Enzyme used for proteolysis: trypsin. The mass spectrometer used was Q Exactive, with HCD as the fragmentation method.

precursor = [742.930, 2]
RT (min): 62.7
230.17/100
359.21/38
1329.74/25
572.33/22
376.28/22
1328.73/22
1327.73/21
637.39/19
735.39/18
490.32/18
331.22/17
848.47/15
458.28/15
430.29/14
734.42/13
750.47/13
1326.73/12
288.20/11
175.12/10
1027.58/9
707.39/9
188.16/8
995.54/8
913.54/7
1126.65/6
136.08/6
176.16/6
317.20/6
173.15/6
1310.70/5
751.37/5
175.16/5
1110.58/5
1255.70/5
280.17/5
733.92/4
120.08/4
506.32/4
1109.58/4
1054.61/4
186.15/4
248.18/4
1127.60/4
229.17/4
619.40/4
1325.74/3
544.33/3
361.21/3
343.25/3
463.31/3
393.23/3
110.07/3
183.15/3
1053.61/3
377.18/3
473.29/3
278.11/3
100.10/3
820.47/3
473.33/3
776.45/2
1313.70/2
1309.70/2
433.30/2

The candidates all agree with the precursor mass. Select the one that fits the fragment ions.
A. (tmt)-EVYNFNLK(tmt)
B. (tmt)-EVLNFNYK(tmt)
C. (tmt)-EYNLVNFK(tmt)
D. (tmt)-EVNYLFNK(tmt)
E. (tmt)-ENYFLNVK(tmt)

D, namely (tmt)-EVNYLFNK(tmt).

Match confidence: almost certain
Marked peaks: Imm-F at 120.08 | Imm-Y at 136.08 | intact tag at 230.17 | int(NY) at 278.11 | a1 at 331.22 | b1 at 359.21 | y1 at 376.28 | int(VNY) at 377.18 | a2 at 430.29 | b2 at 458.28 | y2-NH3 at 473.29 | y2 at 490.32 | a3 at 544.33 | b3 at 572.33 | y3 at 637.39 | a4 at 707.39 | parent-H2O²⁺ at 733.92 | parent-NH3²⁺ at 734.42 | b4 at 735.39 | y4 at 750.47 | a5 at 820.47 | b5 at 848.47 | y5 at 913.54 | b6 at 995.54 | y6 at 1027.58 | b7 at 1109.58 | b7 iso1 at 1110.58 | y7 at 1126.65